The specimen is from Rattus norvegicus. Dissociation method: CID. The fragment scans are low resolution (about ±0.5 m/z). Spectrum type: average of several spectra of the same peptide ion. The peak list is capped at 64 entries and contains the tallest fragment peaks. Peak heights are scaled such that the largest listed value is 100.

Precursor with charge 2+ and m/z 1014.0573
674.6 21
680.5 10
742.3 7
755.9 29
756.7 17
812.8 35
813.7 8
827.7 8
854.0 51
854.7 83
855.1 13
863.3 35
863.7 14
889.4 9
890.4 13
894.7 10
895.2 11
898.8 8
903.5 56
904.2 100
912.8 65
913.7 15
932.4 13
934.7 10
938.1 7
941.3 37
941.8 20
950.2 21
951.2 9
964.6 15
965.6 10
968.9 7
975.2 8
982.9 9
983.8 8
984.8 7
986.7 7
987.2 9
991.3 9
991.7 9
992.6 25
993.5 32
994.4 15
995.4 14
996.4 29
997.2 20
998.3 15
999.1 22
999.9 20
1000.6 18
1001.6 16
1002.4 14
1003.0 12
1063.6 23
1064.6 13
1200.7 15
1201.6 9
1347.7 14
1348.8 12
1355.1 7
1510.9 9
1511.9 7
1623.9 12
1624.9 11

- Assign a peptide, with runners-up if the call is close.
  #1 LRAPPNATLEHFYLTVGK: 99%

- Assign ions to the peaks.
  912.8 b16++
941.3 b17++
812.8 b14++
863.3 b15++
1063.6 b10+
964.6 y8+
1200.7 b11+
1347.7 b12+
1064.6 b10+ 13C
1348.8 b12+ 13C
1623.9 b14+
1624.9 b14+ 13C
965.6 y8+ 13C
680.5 y6+
934.7 b9+
1201.6 b11+ 13C
1510.9 b13+
827.7 y7+
1511.9 b13+ 13C